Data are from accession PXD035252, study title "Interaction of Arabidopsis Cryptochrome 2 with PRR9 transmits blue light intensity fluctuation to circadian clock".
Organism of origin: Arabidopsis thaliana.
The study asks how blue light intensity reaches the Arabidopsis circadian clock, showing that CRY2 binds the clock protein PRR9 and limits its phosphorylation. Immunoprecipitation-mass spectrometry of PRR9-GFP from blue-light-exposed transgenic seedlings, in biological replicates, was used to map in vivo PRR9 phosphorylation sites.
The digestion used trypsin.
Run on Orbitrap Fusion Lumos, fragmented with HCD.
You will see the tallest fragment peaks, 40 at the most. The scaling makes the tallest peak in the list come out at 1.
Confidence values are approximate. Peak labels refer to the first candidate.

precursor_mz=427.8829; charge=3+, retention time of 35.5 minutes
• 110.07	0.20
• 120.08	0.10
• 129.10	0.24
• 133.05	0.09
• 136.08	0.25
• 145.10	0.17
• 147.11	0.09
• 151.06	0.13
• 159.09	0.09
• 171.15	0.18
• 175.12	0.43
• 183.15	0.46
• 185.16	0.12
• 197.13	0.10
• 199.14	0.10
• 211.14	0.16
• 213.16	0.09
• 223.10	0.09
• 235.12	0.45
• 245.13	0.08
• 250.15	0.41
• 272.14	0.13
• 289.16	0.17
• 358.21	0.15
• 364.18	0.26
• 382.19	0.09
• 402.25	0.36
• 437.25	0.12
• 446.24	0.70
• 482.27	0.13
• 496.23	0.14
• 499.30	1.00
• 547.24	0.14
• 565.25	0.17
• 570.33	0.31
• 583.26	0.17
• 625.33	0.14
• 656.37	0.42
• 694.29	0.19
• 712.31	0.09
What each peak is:
immonium H: 110.07
immonium F: 120.08
y1: 175.12
int PL-CO: 183.15
int PL: 211.14
b2: 235.12
int PF: 245.13
y4²⁺: 250.15
y2-NH3: 272.14
y2: 289.16
b3-H2O: 364.18
b3: 382.19
y3: 402.25
y4-NH3: 482.27
b4: 496.23
y4: 499.30
b5-H2O: 565.25
y5: 570.33
b5: 583.26
b6-H2O: 694.29
b6: 712.31
Hits:
* HPFNSEAPLNR, probability 99%
Mods: none; Theoretical neutral mass: 1280.6262 Da; Mass error: +0.5 ppm; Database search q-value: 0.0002; Observed mass: 1280.627 Da